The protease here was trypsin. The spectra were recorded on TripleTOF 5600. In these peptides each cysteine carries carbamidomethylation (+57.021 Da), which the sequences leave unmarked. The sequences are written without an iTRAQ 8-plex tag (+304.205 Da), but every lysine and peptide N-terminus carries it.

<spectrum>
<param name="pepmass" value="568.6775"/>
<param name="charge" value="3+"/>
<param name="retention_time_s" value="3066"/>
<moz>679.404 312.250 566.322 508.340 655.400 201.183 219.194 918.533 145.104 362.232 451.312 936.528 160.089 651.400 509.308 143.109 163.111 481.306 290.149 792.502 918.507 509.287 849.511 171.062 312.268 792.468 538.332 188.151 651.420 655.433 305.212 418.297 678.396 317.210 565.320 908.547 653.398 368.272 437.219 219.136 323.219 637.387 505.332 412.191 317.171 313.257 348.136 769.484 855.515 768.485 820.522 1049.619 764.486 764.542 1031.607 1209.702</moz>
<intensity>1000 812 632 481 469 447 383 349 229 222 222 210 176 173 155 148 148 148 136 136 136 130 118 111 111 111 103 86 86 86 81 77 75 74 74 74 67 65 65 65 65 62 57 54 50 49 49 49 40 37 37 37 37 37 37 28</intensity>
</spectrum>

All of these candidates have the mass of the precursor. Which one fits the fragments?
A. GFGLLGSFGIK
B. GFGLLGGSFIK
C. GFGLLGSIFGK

Answer: C
Tally of matched b and y ions: 10 for A, 8 for B and 13 for C.

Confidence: 0.99
Marked peaks: 679.40 b4, 566.32 b3, 508.34 y2, 655.40 y3, 918.53 b7-18, 362.23 b1, 451.31 y1, 936.53 b7, 509.31 b2, 481.31 a2, 792.50 b5, 849.51 b6, 538.33 a3, 305.21 whole tag, 908.55 a7, 855.52 y5, 768.49 y4, 1049.62 b8, 1031.61 b8-18